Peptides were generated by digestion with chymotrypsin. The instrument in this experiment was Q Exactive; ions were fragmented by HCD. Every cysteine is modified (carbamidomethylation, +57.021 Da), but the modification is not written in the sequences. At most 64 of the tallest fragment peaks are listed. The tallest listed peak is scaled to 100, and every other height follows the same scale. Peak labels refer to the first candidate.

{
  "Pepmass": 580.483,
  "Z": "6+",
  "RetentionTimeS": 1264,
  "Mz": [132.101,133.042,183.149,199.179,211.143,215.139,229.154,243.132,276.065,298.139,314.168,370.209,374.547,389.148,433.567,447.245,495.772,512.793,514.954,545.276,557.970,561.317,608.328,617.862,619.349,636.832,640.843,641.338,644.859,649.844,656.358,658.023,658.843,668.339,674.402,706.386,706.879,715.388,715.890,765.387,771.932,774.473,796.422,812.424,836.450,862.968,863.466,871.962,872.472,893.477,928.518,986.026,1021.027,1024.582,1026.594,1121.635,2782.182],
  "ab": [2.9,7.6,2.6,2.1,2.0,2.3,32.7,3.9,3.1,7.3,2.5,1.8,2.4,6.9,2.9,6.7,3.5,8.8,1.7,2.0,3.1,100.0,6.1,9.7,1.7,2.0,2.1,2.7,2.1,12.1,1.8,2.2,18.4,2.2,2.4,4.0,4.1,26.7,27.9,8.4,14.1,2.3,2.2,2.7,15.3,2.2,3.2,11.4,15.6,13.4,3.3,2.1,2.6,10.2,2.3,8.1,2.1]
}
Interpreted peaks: y1 = 132.101, immonium C(cam) = 133.042, b2-NH3 = 211.143, internal TL = 215.139, y2 = 229.154, internal LE = 243.132, internal DC = 276.065, internal LEA = 314.168, y10 3+ = 374.547, internal LDC = 389.148, y9 2+ = 512.793, b15 3+ = 514.954, b16 3+ = 557.970, y10 2+ = 561.317, b12 2+ = 608.328, y11 2+ = 617.862, b18 3+ = 619.349, b13-H2O 2+ = 649.844, b13 2+ = 658.843, internal PTRPTD = 668.339, y12 2+ = 674.402, b14-H2O 2+ = 706.386, b14-NH3 2+ = 706.879, b14 2+ = 715.388, b14 2+ isotope = 715.890, b15 2+ = 771.932, b16 2+ = 836.450, b17-H2O 2+ = 862.968, b17-NH3 2+ = 863.466, b17 2+ = 871.962, b18 2+ = 928.518, b19 2+ = 986.026, y9 = 1024.582, y10 = 1121.635
Proposed sequence: KVTRKDGNASGTTLLEALDCILPPTRPTDKPL - high
Formula: C150H257N43O49S
Share of listed intensity explained: 80%
Bonds covered: 14 of 31
Neutral mass: 3476.854 Da
Residues whose order the peaks leave open: K1-T12, P24-K30